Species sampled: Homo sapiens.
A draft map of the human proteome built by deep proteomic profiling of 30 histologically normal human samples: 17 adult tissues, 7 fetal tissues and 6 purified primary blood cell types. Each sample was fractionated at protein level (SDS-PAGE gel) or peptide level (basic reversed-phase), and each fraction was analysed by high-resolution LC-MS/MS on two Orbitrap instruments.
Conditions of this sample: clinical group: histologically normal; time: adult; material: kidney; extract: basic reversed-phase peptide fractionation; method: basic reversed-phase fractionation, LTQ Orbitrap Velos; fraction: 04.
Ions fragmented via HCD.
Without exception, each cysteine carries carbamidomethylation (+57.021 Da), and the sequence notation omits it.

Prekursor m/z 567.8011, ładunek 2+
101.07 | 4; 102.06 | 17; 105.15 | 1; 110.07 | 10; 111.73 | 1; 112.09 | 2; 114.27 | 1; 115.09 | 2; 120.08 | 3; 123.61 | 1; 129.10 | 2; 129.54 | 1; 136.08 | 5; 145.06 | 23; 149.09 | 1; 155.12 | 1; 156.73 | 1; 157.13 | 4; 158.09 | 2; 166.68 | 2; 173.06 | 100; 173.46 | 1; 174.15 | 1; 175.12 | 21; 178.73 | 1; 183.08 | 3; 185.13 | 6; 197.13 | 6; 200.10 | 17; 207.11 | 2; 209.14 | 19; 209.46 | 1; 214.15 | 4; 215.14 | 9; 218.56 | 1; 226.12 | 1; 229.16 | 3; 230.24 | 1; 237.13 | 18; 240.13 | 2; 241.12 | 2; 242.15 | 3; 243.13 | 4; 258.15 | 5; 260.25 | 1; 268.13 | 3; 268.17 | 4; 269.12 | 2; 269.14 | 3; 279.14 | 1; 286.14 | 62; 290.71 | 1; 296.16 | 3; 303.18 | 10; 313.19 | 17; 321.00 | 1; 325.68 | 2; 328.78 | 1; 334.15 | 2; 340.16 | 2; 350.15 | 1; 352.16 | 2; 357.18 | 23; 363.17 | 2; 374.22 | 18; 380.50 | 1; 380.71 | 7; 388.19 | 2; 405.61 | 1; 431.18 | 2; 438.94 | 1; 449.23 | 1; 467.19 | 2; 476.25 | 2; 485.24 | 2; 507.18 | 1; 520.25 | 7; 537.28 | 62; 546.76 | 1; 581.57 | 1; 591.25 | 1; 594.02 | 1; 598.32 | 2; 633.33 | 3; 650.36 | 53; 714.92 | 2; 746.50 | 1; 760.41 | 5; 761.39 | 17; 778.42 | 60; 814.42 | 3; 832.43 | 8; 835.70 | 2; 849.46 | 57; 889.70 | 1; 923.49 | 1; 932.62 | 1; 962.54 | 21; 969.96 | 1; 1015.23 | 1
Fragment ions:
m/z 175.12: y1 +R
m/z 303.18: y2 +Q
m/z 374.22: y3 +A
m/z 537.28: y4 +Y
m/z 269.14: y4++
m/z 650.36: y5 +I
m/z 778.42: y6 +Q
m/z 849.46: y7 +A
m/z 962.54: y8 +L
m/z 173.06: b1 +(carb)-E
m/z 286.14: b2 +L
m/z 357.18: b3 +A
m/z 485.24: b4 +Q
m/z 598.32: b5 +I
m/z 158.09: y1-NH3
m/z 520.25: y4-NH3
m/z 633.33: y5-NH3
m/z 268.13: b2-H2O
m/z 145.06: a1
m/z 258.15: a2
m/z 157.13: int(LA-CO)
m/z 185.13: int(LA)
m/z 200.10: int(AQ)
m/z 214.15: int(QI-CO)
m/z 242.15: int(QI)
m/z 313.19: int(LAQ)
m/z 363.17: int(YAQ)
m/z 101.07: Imm-Q
m/z 102.06: Imm-E
m/z 112.09: Imm-R-NH3
m/z 136.08: Imm-Y
Likeliest peptide: (carb)-ELAQIYAQR (0.99)
Mods: carbamylation on the N-terminus
Elemental formula: C49H79N15O16
Error: +4.2 ppm
Bond coverage: 8 of 8
Stretches of unproven order: none